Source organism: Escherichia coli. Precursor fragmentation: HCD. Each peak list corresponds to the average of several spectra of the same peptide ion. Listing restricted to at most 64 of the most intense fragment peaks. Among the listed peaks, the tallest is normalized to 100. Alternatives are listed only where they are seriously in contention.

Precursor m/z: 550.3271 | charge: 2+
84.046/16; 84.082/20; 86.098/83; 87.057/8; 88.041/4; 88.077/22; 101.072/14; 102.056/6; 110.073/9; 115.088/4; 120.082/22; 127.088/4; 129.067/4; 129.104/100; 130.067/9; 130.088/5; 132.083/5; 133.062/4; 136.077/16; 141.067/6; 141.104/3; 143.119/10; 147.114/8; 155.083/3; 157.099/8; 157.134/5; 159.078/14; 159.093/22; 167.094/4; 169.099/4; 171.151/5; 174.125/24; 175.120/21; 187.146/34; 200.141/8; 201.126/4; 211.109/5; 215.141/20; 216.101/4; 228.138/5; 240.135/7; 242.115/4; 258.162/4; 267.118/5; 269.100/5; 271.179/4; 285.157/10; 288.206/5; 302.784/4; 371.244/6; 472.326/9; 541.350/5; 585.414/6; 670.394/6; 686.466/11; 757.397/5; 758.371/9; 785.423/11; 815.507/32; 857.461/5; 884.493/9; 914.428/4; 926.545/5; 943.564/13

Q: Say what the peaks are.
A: 175.120: y1 +R | 288.206: y2 +I | 472.326: y4 +AI | 585.414: y5 +I | 686.466: y6 +T | 815.507: y7 +E | 943.564: y8 +Q | 157.099: b1 +(+57.02)-V | 285.157: b2 +Q | 271.179: y2-NH3 | 926.545: y8-NH3 | 129.104: a1 | 187.146: int TI-CO | 215.141: int TI | 84.046: imm. E-H2O | 86.098: imm. L/I | 101.072: imm. Q | 102.056: imm. E

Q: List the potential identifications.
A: (+57.02)-VQETIAIIR (very strong)

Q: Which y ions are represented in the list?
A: y1, y2, y4, y5, y6, y7 and y8.

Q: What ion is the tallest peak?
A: For m/z 129.104, the assignment is a1: the first residue (V), charge 1+, minus CO.

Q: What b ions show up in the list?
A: b1 and b2.

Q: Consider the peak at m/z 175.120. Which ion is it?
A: Assignment for m/z 175.120: y1, i.e. the last residue (R), charge 1+.